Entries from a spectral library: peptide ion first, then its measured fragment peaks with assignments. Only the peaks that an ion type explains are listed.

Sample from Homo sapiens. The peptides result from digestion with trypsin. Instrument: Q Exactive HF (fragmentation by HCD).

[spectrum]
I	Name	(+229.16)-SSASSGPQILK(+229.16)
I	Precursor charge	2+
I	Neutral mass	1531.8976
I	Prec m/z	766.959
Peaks
155.081|5 = int. GP
226.119|17 = int. PQ
230.170|100 = whole tag
283.140|6 = int. GPQ
289.207|8 = a1
317.202|17 = b1
339.203|6 = int. PQI
376.239|10 = a2
376.275|53 = y1
404.234|20 = b2
447.276|12 = a3
475.271|21 = b3
489.360|35 = y2
534.309|8 = a4
544.295|5 = b4-H2O
562.304|25 = b4
602.444|15 = y3
621.341|11 = a5
631.326|7 = b5-H2O
649.336|22 = b5
678.362|4 = a6
688.347|7 = b6-H2O
706.357|36 = b6
757.951|4 = precursor-H2O^2
827.556|14 = y5
884.577|17 = y6
903.475|16 = a8
931.469|46 = b8
971.608|8 = y7
1016.558|13 = a9
1044.553|19 = b9
1058.640|10 = y8
1129.683|4 = y9
1157.637|11 = b10
1216.710|4 = y10
Match probability: 99%

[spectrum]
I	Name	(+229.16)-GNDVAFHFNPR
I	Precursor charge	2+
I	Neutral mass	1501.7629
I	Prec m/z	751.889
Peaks
110.072|100 = H immonium
112.087|7 = R-NH3 immonium
120.081|21 = F immonium
158.092|6 = y1-NH3
175.119|18 = y1
230.170|34 = whole tag
255.145|25 = y2-NH3
257.139|13 = int. FH-CO
259.197|6 = a1
272.172|26 = y2
285.134|20 = int. FH
287.192|11 = b1
356.172|7 = int. AFH
369.188|16 = y3-NH3
373.240|5 = a2
386.215|7 = y3
399.178|13 = int. HFN
401.234|10 = b2
432.203|4 = int. FHF
455.239|4 = int. VAFH
485.750|13 = b7^2
516.261|83 = b3
533.283|11 = y4
546.246|3 = int. FHFN
559.285|4 = b8^2
587.335|4 = a4
615.330|36 = b4
653.315|3 = y5-NH3
658.371|8 = a5
670.341|10 = y5
686.367|76 = b5
805.440|26 = a6
817.410|7 = y6
833.435|75 = b6
888.447|15 = y7
942.500|7 = a7
970.492|13 = b7
987.515|44 = y8
1102.540|4 = y9
1216.586|4 = y10
1231.604|4 = b9
Match probability: 99%